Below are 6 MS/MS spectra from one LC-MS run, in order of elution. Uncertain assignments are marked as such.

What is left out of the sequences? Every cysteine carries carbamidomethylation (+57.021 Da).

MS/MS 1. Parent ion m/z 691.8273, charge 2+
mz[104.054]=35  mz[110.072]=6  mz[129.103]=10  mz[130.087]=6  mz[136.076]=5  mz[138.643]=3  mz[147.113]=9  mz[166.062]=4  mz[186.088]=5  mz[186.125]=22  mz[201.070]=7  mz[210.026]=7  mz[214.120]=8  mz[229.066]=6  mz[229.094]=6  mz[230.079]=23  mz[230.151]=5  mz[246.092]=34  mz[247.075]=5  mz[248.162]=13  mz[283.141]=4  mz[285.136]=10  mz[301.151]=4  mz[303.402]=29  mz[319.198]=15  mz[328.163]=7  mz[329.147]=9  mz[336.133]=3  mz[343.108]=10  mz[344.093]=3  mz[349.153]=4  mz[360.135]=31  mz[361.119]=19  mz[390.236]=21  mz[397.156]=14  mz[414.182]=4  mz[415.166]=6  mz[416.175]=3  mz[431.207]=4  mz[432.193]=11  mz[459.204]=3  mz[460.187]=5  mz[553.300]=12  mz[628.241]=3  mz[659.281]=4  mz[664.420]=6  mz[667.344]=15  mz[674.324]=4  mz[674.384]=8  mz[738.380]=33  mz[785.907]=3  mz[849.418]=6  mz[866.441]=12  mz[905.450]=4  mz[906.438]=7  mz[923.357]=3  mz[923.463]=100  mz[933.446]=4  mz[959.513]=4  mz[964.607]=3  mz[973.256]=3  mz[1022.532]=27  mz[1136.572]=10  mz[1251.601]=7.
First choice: MN(+0.98)NVGQANYAATK 0.85 or MNN(+0.98)VGQANYAATK 0.10
PTMs: deamidation on N2
Elemental formula: C57H91N17O21S
Precursor mass error: +7.5 ppm
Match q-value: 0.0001
Measured neutral mass: 1381.640 Da
Order not fixed by the main ion series: none
Fragment ions for the first candidate: imm M 104.054, y1-H2O 129.103, y1-NH3 130.087, imm Y 136.076, y1 147.113, GQ internal 186.088, NV-CO internal 186.125, NV internal 214.120, b2-H2O 229.066, N(+0.98)N internal 230.079, y2-H2O 230.151, b2 247.075, y2 248.162, y3 319.198, N(+0.98)NV internal 329.147, b3-H2O 343.108, b3-NH3 344.093, ANY internal 349.153, b3 361.119, y4 390.236, a4 432.193, b4 460.187, y5 553.300, b6-NH3 628.241, y6 667.344, y7 738.380, y8-NH3 849.418, y8 866.441, y9-H2O 905.450, y9-NH3 906.438, y9 923.463, y10 1022.532, y11 1136.572, y12 1251.601

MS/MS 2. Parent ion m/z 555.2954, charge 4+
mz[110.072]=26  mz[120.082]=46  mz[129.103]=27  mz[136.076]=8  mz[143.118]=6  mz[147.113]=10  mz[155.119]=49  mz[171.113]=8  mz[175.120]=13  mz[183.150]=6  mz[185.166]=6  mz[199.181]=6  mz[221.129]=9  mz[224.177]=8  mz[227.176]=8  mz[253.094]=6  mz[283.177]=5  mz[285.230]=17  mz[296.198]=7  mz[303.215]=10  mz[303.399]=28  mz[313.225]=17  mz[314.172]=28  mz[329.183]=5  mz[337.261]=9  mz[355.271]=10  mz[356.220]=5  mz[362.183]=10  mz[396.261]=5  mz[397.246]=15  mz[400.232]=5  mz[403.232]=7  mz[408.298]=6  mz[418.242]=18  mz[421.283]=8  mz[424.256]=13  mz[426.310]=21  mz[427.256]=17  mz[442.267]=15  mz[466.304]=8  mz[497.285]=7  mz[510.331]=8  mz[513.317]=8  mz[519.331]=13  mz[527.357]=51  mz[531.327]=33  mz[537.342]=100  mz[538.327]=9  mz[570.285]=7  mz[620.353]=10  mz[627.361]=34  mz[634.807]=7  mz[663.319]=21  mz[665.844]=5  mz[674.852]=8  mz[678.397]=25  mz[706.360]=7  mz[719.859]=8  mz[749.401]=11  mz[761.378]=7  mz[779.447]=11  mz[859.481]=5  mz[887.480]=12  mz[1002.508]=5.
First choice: VRVSANPYHDEGLTFIDRK isolated at M+1 0.99
PTMs: none
Elemental formula: C98H153N29O30
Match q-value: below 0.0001
Measured neutral mass: 2217.152 Da (M+1 peak)
Order not fixed by the main ion series: V1-A5, P7-Y8, H9-D10
Fragment ions: imm H 110.072, imm F 120.082, y1-H2O 129.103, imm Y 136.076, y1 147.113, y2 303.215, y3-H2O 400.232, y3 418.242, b5 513.317, y4 531.327, b10++ 570.285, b6 627.361, b11++ 634.807, b12++ 663.319, y11++ 665.844, y5 678.397, b13++ 719.859, b14-H2O++ 761.378, y6 779.447, a8 859.481, b8 887.480

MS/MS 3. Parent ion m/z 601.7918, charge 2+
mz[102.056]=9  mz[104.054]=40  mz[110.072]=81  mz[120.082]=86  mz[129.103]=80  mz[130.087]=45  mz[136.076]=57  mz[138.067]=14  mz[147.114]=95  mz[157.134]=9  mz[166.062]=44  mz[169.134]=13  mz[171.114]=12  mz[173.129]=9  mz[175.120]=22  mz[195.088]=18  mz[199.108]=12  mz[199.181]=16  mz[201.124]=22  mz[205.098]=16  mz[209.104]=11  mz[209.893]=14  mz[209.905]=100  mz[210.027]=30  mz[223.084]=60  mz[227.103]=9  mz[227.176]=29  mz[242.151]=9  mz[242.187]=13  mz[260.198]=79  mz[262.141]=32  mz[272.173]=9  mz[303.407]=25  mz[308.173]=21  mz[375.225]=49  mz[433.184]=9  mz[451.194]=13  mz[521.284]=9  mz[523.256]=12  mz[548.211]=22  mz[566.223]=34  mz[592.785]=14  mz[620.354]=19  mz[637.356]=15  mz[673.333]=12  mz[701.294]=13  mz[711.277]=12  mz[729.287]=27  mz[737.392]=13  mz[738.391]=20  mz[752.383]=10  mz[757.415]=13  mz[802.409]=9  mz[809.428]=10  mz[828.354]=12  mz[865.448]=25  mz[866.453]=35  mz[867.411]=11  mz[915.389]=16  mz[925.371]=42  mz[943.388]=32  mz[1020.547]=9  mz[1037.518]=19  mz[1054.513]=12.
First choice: (+27.99)-HGIDDYVDIK 0.90
PTMs: formylation on the N-terminus
Elemental formula: C53H79N13O19
Precursor mass error: +6.3 ppm
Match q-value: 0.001
Measured neutral mass: 1201.569 Da
Order not fixed by the main ion series: none
Fragment ions: imm H 110.072, y1-H2O 129.103, y1-NH3 130.087, imm Y 136.076, a1 138.067, y1 147.114, b1 166.062, GI internal 171.114, a2 195.088, b2 223.084, y2-H2O 242.187, y2 260.198, a3 308.173, y3 375.225, b4-H2O 433.184, b4 451.194, b5-H2O 548.211, b5 566.223, prec-H2O++ 592.785, y5 637.356, a6 701.294, b6-H2O 711.277, b6 729.287, y6 752.383, b7 828.354, y7 867.411, a8 915.389, b8-H2O 925.371, b8 943.388, y9 1037.518

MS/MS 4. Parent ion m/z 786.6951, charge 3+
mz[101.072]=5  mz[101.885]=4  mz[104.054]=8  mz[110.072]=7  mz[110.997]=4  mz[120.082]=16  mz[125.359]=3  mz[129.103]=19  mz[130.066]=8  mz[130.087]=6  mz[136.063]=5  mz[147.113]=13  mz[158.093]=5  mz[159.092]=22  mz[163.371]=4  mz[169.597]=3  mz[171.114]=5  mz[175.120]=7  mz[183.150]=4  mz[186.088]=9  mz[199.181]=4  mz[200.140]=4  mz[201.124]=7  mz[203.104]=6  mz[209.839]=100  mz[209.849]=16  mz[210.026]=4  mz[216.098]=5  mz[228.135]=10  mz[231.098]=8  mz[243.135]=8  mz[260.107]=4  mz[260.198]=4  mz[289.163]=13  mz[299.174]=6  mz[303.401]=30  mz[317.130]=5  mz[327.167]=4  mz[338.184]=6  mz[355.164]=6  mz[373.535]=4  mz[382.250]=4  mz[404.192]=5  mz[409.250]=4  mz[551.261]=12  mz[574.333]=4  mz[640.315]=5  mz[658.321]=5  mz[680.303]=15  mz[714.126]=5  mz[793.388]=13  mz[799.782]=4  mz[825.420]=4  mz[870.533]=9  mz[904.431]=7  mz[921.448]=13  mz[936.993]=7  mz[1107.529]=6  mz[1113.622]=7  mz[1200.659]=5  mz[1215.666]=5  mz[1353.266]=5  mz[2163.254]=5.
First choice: NAM(+15.99)QSGTDNVNTWQIEFDNR isolated at M+2 0.65 or NAMQSGTDNVNTW(+15.99)QIEFDNR isolated at M+2 0.15
Measured neutral mass: 2357.063 Da (M+2 peak)
Fragment ions for the first candidate: imm Q 101.072, imm M 104.054, imm F 120.082, a2 158.093, imm W 159.092, y1 175.120, b2 186.088, y2 289.163, y3 404.192, y4 551.261, y5 680.303, y6 793.388, y7 921.448, y8 1107.529

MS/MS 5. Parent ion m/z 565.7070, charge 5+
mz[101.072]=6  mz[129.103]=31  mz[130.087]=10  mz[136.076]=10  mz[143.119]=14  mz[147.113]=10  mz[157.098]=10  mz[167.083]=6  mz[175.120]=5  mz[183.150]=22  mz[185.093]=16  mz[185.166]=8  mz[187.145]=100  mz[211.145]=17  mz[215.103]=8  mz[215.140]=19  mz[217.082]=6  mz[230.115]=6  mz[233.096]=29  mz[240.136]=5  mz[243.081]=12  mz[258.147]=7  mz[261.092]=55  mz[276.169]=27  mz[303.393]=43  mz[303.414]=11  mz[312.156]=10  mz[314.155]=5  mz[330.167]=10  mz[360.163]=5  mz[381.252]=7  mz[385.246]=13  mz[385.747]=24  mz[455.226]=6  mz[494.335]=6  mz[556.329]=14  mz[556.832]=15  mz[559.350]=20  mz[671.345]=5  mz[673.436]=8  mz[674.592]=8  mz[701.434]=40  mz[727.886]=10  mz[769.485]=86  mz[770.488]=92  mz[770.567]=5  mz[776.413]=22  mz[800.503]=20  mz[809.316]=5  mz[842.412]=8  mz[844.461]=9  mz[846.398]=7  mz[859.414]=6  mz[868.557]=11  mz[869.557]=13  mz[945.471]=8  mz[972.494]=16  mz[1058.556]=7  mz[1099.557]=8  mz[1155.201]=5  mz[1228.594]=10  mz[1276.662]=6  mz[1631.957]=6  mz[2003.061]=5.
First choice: TLVDPNDKYLLPLIEKENLSHDTR isolated at M+1 0.85
PTMs: none
Elemental formula: C125H203N33O41
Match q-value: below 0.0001
Measured neutral mass: 2823.499 Da (M+1 peak)
Order not fixed by the main ion series: T1-L2, V3-L11, K16-E17, N18-D22
Fragment ions: imm Y 136.076, y1 175.120, a2 187.145, b2 215.140, y2 276.169, VDP internal 312.156, PNDK internal 455.226, y11++ 671.345, y12++ 727.886, y13++ 776.413, y7 842.412, y9 1099.557, y10 1228.594

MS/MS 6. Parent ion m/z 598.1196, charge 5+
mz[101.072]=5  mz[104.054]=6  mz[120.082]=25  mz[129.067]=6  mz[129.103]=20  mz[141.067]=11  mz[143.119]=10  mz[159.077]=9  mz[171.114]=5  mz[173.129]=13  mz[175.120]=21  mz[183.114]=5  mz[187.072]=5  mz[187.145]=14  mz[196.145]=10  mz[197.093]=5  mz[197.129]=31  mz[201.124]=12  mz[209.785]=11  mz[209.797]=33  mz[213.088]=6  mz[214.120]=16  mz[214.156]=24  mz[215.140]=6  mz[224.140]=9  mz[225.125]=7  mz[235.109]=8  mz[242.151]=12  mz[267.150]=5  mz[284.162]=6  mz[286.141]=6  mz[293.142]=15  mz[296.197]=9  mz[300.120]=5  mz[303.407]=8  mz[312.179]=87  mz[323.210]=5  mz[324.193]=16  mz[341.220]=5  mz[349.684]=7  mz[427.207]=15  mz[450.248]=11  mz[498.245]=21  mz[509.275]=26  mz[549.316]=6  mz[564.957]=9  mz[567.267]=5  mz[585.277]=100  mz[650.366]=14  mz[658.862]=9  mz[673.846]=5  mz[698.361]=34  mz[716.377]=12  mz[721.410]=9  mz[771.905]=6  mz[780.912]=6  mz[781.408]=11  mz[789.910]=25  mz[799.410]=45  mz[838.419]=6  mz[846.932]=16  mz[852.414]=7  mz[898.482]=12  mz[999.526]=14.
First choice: QLVADPDSLKGFKEVNMLTVTLSADHR isolated at M+2 0.85 or QLVADPDSLKGFKEVN(+0.98)MLTVTLSADHR isolated at M+1 0.05
PTMs: none
Elemental formula: C130H214N36O42S
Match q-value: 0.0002
Measured neutral mass: 2985.562 Da (M+2 peak)
Order not fixed by the main ion series: Q1-L2, A4-L18
Fragment ions for the first candidate: a1 101.072, imm M 104.054, imm F 120.082, SA-H2O internal 141.067, VA-CO internal 143.119, SA internal 159.077, VA internal 171.114, SL-CO internal 173.129, y1 175.120, SL-H2O internal 183.114, AD internal 187.072, LT-CO internal 187.145, LT-H2O internal 197.129, SL internal 201.124, DP internal 213.088, VN internal 214.120, a2 214.156, LT internal 215.140, b2-H2O 224.140, b2-NH3 225.125, b2 242.151, VAD internal 286.141, y5++ 293.142, PDS internal 300.120, y2 312.179, b3-H2O 323.210, b3-NH3 324.193, b3 341.220, y6++ 349.684, y3 427.207, y4 498.245, b5-H2O 509.275, y5-H2O 567.267, y5 585.277, y6 698.361, y7 799.410, y8 898.482, y9 999.526

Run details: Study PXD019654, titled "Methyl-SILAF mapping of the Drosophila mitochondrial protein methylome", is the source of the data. The biological source of the sample is Drosophila melanogaster. Larvae grown on holidic food with light or isotope-labelled serine; total larval proteins reduced, alkylated, trypsin-digested, desalted on C18; LC-MS/MS on Q Exactive HF. Protein digestion was performed with trypsin. Frag. method: HCD.